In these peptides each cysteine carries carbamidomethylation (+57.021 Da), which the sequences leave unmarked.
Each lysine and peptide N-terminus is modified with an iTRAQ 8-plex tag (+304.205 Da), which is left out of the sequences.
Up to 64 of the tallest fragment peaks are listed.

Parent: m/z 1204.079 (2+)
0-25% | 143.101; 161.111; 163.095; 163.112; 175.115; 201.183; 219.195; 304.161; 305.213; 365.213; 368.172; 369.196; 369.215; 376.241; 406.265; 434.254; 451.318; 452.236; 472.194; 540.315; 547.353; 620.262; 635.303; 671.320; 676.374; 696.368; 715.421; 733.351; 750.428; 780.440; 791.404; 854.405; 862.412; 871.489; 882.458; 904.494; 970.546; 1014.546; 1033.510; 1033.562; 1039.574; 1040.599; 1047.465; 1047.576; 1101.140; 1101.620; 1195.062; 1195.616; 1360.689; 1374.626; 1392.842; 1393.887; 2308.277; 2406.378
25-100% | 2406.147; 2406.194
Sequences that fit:
1) ELEDLEQQAGAGEISNDER 0.99
PTMs: only the fixed ones; Calculated mass: 2406.1453 Da; Explained intensity: 19%; Bonds covered: 9 of 18; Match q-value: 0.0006; Source protein: AIG1-type G domain-containing protein (Ahy_A03g011856, A0A445DRX5); Residues: 26-44; Protein's organism: Arachis hypogaea; Observed mass: 2406.143 Da; Order not shown by the fragments: L2-E3, Q7-A9, G10-E13, S15-D17, E18-R19
What each peak is: {"y2": 304.161, "y5": 620.262, "y6": 733.351, "y10": 1047.465, "y13": 1374.626, "b1": 434.254, "b3": 676.374, "b4": 791.404, "b5": 904.494, "b9": 1360.689, "a1": 406.265, "p-18^2": 1195.062, "tag ion": 305.213}

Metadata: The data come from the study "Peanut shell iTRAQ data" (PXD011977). In terms of species, the sample is from Arachis hypogaea. The sample: run type: fraction series; material: shell; extract: high-pH reversed-phase peptide fraction; itraq channels: mixed treatment conditions. Protein cleavage by trypsin. Acquired on TripleTOF 5600.